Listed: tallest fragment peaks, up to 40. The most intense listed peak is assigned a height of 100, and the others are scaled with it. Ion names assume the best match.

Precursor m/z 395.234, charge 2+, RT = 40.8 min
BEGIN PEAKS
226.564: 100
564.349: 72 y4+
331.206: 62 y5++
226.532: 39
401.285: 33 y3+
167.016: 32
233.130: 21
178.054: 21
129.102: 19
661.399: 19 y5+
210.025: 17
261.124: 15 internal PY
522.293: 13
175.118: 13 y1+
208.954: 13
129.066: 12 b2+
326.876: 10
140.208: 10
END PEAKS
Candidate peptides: {"GAPYILR": "very high"}
PTMs: none
Elemental formula: C37H60N10O9
Share of listed intensity explained: 43%
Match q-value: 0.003
Source protein: Neelaredoxin (CBS1_00150, A0ABX5QUM1)
Protein positions: 63-69
Neutral mass: 788.453 Da
Cleavage: one end was not made by the enzyme

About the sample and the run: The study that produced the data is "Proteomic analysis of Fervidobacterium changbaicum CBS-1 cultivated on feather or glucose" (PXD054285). Species sampled: Fervidobacterium changbaicum. Recorded for this sample: strain: CBS-1; genome: CP026721. Digestion was done with trypsin. The mass spectrometer used for acquisition was Orbitrap Exploris 480.